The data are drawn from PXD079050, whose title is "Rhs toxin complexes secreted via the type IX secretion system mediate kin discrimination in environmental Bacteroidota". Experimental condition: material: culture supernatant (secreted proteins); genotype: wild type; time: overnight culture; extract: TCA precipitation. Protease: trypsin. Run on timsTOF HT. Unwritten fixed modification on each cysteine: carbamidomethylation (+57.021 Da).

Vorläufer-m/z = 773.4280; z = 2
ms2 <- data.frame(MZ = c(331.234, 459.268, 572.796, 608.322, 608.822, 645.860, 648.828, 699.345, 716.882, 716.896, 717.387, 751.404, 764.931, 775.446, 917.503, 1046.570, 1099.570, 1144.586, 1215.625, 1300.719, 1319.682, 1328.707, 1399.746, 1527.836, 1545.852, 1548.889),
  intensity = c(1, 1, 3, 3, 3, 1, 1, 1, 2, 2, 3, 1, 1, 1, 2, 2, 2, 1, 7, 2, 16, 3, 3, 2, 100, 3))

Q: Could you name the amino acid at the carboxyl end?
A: Lysine (K).

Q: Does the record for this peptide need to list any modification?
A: Yes, namely deamidation on Q6.

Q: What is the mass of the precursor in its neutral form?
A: Using (m/z − 1.00728) × 2, the mass is 1544.841 Da.

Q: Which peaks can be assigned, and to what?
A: 331.234 y3; 917.503 y8; 1319.682 y12; 716.882 y13++; 1144.586 b10; 572.796 b10++; 1215.625 b11; 1328.707 b12; 1399.746 b13; 1099.570 y10-H2O; 1300.719 a12; 1545.852 precursor; 717.387 y13++ M+1

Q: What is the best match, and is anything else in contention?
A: LITTAQ[Deamidated]TREEAIAK (confidence 90%)

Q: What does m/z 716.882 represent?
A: Ion y13++ is the peak at m/z 716.882: the last 13 residues (ITTAQTREEAIAK), charge 2+.

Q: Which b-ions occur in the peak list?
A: b10, b11, b12 and b13.

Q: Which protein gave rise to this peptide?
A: Biotin carboxylase (accC, A0A3M7L812), residues 387 to 400.